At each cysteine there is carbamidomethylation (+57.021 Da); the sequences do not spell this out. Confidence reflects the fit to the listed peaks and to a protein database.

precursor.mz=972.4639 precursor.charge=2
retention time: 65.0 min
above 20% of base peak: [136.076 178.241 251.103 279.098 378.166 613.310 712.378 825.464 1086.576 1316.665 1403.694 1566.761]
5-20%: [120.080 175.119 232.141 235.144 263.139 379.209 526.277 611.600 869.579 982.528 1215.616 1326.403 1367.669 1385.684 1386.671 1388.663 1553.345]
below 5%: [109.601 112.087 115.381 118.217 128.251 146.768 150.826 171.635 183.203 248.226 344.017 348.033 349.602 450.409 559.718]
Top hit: DYVYSTENFLVSFFGR, 99%
Mods: none
Molecular formula: C92H126N20O27
Calculated monoisotopic mass: 1942.9101 Da
Precursor mass error: +1.6 ppm
Bonds covered: 13 of 15
Precursor neutral mass: 1942.913 Da
Residues the ladder does not order: D1-Y2, N8-F9
Identified fragments: {"279.098": "b_2", "251.103": "a_2", "1403.694": "y_12", "1566.761": "y_13", "613.310": "y_5", "378.166": "b_3", "1316.665": "y_11", "1086.576": "y_9", "825.464": "y_7", "712.378": "y_6", "136.076": "Y immonium", "1215.616": "y_10", "379.209": "y_3", "175.119": "y_1", "120.080": "F immonium", "1386.671": "y_12-17", "232.141": "y_2", "526.277": "y_4", "235.144": "internal YV-28", "1385.684": "y_12-18", "263.139": "internal YV", "112.087": "R-17 immonium"}

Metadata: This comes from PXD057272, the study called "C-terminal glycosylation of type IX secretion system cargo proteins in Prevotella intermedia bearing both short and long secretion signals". This sample is of Prevotella intermedia ATCC 25611 = DSM 20706 origin. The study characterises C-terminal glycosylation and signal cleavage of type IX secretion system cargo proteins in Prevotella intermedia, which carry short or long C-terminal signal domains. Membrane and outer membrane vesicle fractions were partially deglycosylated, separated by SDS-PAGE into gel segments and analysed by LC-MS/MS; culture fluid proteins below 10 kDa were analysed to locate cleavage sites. The proteins had been digested by trypsin. Mass spectrometer used: Orbitrap Fusion Lumos.